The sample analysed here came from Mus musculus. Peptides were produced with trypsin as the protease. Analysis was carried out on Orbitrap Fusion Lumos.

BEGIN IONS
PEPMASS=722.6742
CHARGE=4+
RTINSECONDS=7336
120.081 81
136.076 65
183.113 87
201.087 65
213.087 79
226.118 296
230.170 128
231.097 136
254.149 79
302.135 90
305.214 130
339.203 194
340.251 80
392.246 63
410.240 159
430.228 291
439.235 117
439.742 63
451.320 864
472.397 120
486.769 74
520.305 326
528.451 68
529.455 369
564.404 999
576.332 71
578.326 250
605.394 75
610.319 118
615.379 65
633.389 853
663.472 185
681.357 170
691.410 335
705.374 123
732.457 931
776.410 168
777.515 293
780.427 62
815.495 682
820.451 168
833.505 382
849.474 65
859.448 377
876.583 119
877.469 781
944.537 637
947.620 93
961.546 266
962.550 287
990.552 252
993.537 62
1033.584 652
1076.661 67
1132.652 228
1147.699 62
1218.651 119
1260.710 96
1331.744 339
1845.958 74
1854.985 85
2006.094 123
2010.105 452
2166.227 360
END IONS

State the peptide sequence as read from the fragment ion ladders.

The neutral mass is 2886.668 Da for the 4+ precursor at m/z 722.6742.

Series: y; read from: C-terminus; start: water plus a proton (19.018):
y1 451.320: +432.302 = K(+304.21)
y2 564.404: +113.084 = L/I
y3 663.472: +99.068 = V
y4 777.515: +114.043 = N
y5 876.583: +99.068 = V
y6 947.620: +71.037 = A
y7 1076.661: +129.041 = E
y8 1147.699: +71.038 = A
Subtracting the last y ion from MH+: 1739.98 = a gap of unknown composition

Series: b; read from: N-terminus; start: a proton (1.007):
b2 520.305: +519.298 = a gap that fits N + T, or Q + S, after taking off the terminal +304.21 (order open)
b3 633.389: +113.084 = L/I
b4 732.457: +99.068 = V
b5 833.505: +101.048 = T
b6 962.550: +129.045 = E
b7 1033.584: +71.034 = A
b8 1132.652: +99.068 = V
b9 1260.710: +128.058 = Q
b10 1331.744: +71.034 = A

Between the cleavages of b 1331.744 and y 1147.699, by the precursor mass: 409.24 = a gap of unknown composition

Sequence with mass gaps: (519.298 Da)LVTEAVQA(409.24 Da)AEAVNVLK(tmtpro). Read L as L or I.

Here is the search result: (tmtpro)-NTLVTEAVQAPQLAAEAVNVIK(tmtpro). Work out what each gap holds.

(tmtpro)-NT weighs 519.298, for the gap of 519.298.
PQLA weighs 409.233, for the gap of 409.24.
Whole peptide: calculated 2886.668 Da, measured 2886.668.

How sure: very high
Labelled peaks:
- int EA, 201.087
- int TE-H2O, 213.087
- int PQ, 226.118
- int TE, 231.097
- int TEA, 302.135
- intact tag, 305.214
- int PQL, 339.203
- int APQL, 410.240
- y1, 451.320
- b2, 520.305
- y2, 564.404
- a3, 605.394
- int PQLAAE, 610.319
- b3-H2O, 615.379
- b3, 633.389
- y3, 663.472
- b4, 732.457
- y4, 777.515
- b5-H2O, 815.495
- b5, 833.505
- y5, 876.583
- b6-H2O, 944.537
- y6, 947.620
- b6, 962.550
- b7, 1033.584
- y7, 1076.661
- b8, 1132.652
- y8, 1147.699
- b9, 1260.710
- b10, 1331.744